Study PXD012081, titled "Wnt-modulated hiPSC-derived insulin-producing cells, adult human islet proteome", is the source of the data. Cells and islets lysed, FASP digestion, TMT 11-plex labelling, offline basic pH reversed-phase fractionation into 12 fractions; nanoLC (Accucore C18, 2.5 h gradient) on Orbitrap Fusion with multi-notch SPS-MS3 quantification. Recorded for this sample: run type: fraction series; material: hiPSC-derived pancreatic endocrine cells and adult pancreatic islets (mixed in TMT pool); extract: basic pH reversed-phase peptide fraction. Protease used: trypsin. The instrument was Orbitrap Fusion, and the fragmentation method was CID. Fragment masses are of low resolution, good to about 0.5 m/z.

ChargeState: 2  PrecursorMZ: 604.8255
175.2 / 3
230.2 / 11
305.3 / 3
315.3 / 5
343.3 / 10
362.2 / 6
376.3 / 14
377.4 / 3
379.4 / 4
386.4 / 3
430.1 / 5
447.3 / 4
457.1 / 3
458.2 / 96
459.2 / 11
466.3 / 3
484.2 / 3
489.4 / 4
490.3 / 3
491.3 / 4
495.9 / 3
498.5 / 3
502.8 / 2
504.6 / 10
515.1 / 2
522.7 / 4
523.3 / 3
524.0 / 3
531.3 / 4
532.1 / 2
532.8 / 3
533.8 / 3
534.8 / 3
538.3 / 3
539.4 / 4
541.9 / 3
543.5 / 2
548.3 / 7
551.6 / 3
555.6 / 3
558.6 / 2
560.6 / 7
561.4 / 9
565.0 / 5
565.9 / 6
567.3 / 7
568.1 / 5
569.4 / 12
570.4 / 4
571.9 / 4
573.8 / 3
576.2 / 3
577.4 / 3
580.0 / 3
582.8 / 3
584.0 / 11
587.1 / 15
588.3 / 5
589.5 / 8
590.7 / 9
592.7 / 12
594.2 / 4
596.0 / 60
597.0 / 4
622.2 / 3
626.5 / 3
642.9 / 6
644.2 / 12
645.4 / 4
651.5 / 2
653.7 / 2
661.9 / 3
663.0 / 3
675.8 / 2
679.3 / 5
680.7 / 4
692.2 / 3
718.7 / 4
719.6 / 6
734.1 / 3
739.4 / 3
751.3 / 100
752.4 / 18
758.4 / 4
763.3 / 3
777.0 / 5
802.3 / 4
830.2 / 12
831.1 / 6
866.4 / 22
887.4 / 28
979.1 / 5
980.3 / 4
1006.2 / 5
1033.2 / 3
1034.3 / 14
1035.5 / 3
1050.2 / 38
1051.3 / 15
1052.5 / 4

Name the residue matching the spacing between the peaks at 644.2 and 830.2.
The residue matching the gap of 186.0 is tryptophan (W), residue mass 186.1.

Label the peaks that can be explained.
[(175.2, "y1+"), (343.3, "b1+"), (376.3, "y5++"), (458.2, "b2+"), (459.2, "b2+ 13C"), (596.0, "precursor-H2O++"), (644.2, "b3+"), (751.3, "y5+"), (752.4, "y5+ 13C"), (830.2, "b4+"), (831.1, "b4+ 13C"), (866.4, "y6+"), (887.4, "b5+"), (1034.3, "b6+")]

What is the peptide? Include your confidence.
(tmt)-IDWWGFR [0.98]

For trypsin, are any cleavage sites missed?
No.